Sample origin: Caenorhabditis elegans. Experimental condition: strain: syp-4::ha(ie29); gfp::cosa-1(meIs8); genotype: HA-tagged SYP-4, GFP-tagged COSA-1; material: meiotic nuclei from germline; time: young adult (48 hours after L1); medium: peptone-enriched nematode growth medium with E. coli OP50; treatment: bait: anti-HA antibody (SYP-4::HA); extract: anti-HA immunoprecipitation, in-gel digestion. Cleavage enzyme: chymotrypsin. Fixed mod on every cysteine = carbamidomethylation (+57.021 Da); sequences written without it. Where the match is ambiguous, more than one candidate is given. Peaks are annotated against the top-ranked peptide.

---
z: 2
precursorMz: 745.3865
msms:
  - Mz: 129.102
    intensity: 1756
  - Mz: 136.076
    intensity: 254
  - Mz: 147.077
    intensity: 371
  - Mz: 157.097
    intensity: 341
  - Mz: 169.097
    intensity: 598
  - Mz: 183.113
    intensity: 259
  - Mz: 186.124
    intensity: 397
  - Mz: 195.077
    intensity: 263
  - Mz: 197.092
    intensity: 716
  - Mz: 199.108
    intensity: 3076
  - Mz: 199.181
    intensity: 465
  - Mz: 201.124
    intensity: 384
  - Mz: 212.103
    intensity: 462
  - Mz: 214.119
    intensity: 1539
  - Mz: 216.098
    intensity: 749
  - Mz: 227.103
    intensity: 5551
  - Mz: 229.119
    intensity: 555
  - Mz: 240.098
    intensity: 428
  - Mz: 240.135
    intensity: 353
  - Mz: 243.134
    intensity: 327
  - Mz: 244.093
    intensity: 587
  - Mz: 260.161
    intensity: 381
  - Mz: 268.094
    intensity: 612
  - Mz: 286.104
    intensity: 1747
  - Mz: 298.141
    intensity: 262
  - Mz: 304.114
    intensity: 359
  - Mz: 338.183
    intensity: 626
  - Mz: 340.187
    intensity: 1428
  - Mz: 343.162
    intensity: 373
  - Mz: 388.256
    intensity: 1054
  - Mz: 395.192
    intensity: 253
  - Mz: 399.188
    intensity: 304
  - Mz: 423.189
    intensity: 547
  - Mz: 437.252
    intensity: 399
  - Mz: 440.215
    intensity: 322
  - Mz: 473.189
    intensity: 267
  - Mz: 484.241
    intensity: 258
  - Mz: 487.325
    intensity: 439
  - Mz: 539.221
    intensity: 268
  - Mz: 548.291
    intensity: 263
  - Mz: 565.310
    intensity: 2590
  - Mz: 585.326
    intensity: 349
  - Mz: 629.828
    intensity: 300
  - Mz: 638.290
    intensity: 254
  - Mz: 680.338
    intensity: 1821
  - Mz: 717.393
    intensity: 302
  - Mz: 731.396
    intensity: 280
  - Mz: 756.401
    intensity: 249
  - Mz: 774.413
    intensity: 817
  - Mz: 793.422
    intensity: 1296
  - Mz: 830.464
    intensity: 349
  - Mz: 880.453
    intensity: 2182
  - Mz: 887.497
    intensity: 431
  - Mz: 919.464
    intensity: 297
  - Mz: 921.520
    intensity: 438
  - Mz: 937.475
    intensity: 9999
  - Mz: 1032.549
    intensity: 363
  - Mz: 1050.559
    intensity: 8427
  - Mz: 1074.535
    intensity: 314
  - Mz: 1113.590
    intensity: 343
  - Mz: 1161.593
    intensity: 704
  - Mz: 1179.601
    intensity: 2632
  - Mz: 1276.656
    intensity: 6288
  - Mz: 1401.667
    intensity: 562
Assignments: 338.183: y2 +RY, 437.252: y3 +V, 565.310: y4 +Q, 680.338: y5 +D, 793.422: y6 +I, 880.453: y7 +S, 937.475: y8 +G, 1050.559: y9 +L, 1179.601: y10 +E, 1276.656: y11 +P, 214.119: b2 +VN, 440.215: b4 +PE, 919.464: y8-H2O, 1032.549: y9-H2O, 1161.593: y10-H2O, 629.828: y11-H2O^2, 197.092: b2-NH3, 423.189: b4-NH3, 186.124: a2, 183.113: int SI-H2O, 199.108: int PE-CO, 201.124: int SI, 212.103: int NP, 216.098: int DQ-CO, 227.103: int PE, 229.119: int ID, 243.134: int EL, 244.093: int DQ, 340.187: int PEL, 343.162: int DQV, 484.241: int PELGS, 136.076: Imm-Y
Interpretation: VNPELGSIDQVRY (confidence 99%)
Modified residues: none; Formula: C65H104N18O22; Monoisotopic mass: 1488.7573 Da; Cleavages seen: 10 of 12; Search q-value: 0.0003; Order taken from the database: V1-N2, R12-Y13